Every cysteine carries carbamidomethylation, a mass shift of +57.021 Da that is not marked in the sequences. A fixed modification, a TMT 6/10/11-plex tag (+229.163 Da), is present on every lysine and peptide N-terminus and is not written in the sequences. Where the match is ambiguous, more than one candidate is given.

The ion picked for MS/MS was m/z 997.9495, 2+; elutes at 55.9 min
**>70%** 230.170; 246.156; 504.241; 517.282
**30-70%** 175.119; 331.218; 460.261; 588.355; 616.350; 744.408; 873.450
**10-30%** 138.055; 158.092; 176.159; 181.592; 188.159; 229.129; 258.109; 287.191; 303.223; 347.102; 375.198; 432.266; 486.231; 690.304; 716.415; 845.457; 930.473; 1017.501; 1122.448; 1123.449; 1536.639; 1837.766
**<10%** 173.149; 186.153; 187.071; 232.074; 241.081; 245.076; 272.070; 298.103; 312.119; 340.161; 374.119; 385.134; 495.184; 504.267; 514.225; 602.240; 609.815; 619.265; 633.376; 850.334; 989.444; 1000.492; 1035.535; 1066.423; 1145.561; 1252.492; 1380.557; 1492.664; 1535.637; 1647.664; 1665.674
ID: TEGVQEGSQCADEEAR
How sure: confident
Precursor error: -0.3 ppm | Matched intensity: 79% | Cleavages seen: 15 of 15 | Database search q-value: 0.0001 | Order not shown by the fragments: none
Interpreted peaks: 158.092: y1-NH3+; 175.119: y1+; 187.071: internal EG; 229.129: y2-NH3+; 230.170: intact tag; 232.074: internal CA; 245.076: internal DE; 246.156: y2+; 258.109: internal QE; 303.223: a1+; 331.218: b1+; 347.102: internal CAD; 374.119: internal DEE; 375.198: y3+; 432.266: a2+; 460.261: b2+; 486.231: y4-H2O+; 504.241: y4+; 517.282: b3+; 588.355: a4+; 602.240: y5-NH3+; 616.350: b4+; 619.265: y5+; 690.304: y6+; 716.415: a5+; 744.408: b5+; 845.457: a6+; 850.334: y7+; 873.450: b6+; 930.473: b7+; 989.444: parent-NH3++; 1017.501: b8+; 1122.448: y10+; 1123.449: y10+ M+1; 1145.561: b9+; 1535.637: y14+; 1647.664: y15-NH3+

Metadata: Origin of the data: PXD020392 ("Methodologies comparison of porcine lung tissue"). Sample species: Sus scrofa domesticus. Sample conditions: material: lung tissue; tmt mix: control and hydrogen sulfide inhalation lung samples; fraction: fraction 4. Digestion was done with trypsin. Measured on Orbitrap Fusion Lumos (HCD).